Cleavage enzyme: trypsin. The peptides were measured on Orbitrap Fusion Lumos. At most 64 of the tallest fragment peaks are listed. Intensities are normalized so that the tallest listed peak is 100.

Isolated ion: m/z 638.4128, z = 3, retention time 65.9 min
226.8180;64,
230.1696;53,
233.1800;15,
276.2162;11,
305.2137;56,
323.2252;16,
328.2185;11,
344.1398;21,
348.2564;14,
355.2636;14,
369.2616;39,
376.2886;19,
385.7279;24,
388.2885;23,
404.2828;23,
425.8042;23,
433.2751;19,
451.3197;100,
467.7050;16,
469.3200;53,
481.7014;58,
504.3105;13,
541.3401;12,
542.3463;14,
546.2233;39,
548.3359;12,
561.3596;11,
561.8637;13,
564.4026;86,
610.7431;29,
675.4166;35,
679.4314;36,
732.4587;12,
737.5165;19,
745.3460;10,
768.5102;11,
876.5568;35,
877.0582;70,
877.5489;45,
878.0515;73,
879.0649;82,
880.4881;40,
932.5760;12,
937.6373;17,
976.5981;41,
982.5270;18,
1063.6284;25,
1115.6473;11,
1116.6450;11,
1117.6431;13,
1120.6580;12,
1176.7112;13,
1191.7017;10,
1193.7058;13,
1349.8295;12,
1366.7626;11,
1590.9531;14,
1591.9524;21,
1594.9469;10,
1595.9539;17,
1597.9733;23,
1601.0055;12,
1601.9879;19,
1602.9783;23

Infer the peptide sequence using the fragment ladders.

Precursor (3+) at m/z 638.4128: neutral mass 1912.217 Da.

The y series is read from the C-terminus and starts from water plus a proton (19.018):
y1 451.3197: +432.3019 = K(+304.21)
y2 564.4026: +113.0829 = L/I
y3 679.4314: +115.0288 = D
y? 976.5981: +297.1667 = a stretch of undetermined residues
y? 1063.6284: +87.0303 = S
y? 1176.7112: +113.0828 = L/I
The last y ion falls 736.51 short of MH+, which corresponds to K(+304.21) with the terminal +304.21

Here is the b series, read from the N-terminus and starting from a proton (1.007):
b1 737.5165: +736.5092 = K(+304.21) with the terminal +304.21
b3 937.6373: +200.1208 = a gap that fits L/I + S, or T + V (order open)
b? 1349.8295: +412.1922 = a stretch of undetermined residues
From the last b ion up to MH+ less water: 545.38 = a gap that fits K(+304.21) + L/I (order open)

Sequence with mass gaps: [TMTpro]-K[TMTpro]LS(297.1667 Da)DLK[TMTpro]. L is written for L/I.

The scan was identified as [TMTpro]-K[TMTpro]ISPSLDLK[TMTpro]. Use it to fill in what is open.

Gap 297.1667 -> PSL (297.169)
Peptide mass: 1912.218 Da (calculated).

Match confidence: 99%
Identified fragments:
305.2137,whole tag
369.2616,b(1)++
425.8042,b(2)++
451.3197,y(1)+
469.3200,b(3)++
561.3596,b(5)++
561.8637,b(5)++ isotope
564.4026,y(2)+
675.4166,b(7)++
679.4314,y(3)+
737.5165,b(1)+
937.6373,b(3)+
976.5981,y(6)+
1063.6284,y(7)+
1176.7112,y(8)+
1349.8295,b(7)+